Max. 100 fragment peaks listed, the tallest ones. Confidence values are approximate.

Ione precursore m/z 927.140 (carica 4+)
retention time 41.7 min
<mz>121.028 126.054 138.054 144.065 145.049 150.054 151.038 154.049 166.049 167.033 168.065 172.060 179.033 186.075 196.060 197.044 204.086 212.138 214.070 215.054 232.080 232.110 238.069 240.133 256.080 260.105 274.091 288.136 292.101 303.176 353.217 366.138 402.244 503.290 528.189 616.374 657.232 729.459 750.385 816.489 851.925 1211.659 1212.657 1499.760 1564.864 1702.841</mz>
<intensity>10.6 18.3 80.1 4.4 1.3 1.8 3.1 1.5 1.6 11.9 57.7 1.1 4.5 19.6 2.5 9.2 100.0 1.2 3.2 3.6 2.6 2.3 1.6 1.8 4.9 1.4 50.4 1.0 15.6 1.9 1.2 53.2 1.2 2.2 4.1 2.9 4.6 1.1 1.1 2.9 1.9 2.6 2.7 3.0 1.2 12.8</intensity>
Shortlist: {"C(cam)VYN(HexNAc4Hex5NeuAc2)FSILTVQR isolated at M+1": "fairly high"}
Monoisotopic mass: 3703.5327 Da
Bonds covered: 7 of 11
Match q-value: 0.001
Protein: Lipocalin/cytosolic fatty-acid binding domain-containing protein (LOC100050100, A0A9L0RPN5)
Protein positions: 90-101
Peaks accounted for:
204.086	HexNAc
138.054	HexNAc fragment
168.065	HexNAc-2H2O
366.138	HexHexNAc
274.091	NeuAc-H2O
186.075	HexNAc-H2O
292.101	NeuAc
1702.841	Y1
657.232	HexHexNAcNeuAc
144.065	HexNAc fragment
528.189	Hex2HexNAc
1499.760	Y0
616.374	y5
816.489	y7
232.110	a2
503.290	y4
851.925	Y1++
303.176	y2
260.105	b2
402.244	y3
729.459	y6
750.385	Y0++

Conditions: The sample comes from Equus caballus. Experimental condition: material: pregnant mare serum gonadotropin product; product: company B. Peptides were produced with trypsin as the protease. Instrument: Q Exactive.